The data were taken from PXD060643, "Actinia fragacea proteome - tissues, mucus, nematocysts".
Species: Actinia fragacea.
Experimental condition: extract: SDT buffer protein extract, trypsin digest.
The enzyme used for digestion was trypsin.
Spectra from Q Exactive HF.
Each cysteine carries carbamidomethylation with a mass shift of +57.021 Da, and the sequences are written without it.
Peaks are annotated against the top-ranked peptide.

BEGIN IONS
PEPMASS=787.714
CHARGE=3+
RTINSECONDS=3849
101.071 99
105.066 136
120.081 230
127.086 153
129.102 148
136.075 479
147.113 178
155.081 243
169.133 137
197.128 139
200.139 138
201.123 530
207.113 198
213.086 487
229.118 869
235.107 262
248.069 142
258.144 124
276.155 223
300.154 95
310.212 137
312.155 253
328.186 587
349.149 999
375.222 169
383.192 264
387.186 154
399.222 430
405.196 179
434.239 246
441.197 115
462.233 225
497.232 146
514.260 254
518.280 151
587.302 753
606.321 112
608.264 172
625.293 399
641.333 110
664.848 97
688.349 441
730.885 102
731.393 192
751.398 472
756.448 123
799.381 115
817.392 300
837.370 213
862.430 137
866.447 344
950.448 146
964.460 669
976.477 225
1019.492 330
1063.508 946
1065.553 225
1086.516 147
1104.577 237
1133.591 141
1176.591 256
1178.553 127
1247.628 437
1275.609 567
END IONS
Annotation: b3 at 349.15; y5 at 587.30; y8 at 964.46; y11 at 1275.61; immonium Y at 136.08; y6 at 688.35; internal PGIDNQ at 625.29; y7 at 817.39; internal PGID at 383.19; b2 at 235.11; internal PDV at 312.16; a4 at 434.24; immonium F at 120.08; b4 at 462.23; y2 at 276.16; a2 at 207.11; y1 at 147.11; y3 at 375.22; y1-H2O at 129.10; b10 at 1086.52; internal PGIDN at 497.23; y17^2 at 950.45; y10 at 1178.55; y2-H2O at 258.14; internal PDVE at 441.20; y7-H2O at 799.38; immonium Q at 101.07
Leading candidate: YANLPGIDNQPDVFETPDVEK - 0.99
Modifications: none; Elemental formula: C105H157N25O37; Calculated mass: 2360.1172 Da; Backbone bonds with an ion: 12 of 20; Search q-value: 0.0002; Order not shown by the fragments: Y1-A2, P5-Q10, D12-V13, P17-D18